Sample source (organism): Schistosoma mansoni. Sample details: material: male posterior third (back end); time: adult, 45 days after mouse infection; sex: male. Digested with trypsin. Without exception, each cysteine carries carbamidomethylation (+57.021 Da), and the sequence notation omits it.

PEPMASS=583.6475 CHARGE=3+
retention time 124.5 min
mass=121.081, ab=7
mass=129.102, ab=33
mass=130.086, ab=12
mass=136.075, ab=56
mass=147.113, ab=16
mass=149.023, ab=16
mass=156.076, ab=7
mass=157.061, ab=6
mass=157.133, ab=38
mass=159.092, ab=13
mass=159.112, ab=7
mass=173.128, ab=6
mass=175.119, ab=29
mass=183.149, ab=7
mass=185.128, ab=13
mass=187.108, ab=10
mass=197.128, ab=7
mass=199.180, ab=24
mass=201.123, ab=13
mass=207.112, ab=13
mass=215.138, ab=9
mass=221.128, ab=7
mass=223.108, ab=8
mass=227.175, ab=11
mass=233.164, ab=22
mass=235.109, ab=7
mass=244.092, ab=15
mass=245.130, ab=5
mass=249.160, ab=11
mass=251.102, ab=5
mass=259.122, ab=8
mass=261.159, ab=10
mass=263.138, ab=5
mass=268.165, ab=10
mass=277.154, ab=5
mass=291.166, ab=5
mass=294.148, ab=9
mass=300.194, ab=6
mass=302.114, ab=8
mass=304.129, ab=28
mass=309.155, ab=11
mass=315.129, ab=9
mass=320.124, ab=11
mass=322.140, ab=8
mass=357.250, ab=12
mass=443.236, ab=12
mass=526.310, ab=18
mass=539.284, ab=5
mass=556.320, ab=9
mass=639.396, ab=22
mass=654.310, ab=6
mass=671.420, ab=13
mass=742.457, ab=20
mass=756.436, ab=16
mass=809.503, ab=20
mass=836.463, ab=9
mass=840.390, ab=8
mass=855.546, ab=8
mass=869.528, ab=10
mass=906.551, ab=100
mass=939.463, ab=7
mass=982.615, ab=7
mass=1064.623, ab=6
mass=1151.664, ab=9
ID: SSFLYSSAPGLLTIHR (99%)
PTMs: none
Monoisotopic mass: 1747.9257 Da
Precursor mass error: -2.9 ppm
Bonds covered: 8 of 15
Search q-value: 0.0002
Protein: Translocon-associated protein subunit beta (A0A3Q0KC79)
Protein positions: 124-139
Identified fragments: imm. Y (136.075) | b2-H2O (157.061) | y1 (175.119) | int. PGL (268.165) | a3 (294.148) | b3-H2O (304.129) | b3 (322.140) | y4 (526.310) | y5 (639.396) | y7 (809.503) | y8 (906.551) | y10 (1064.623) | y11 (1151.664)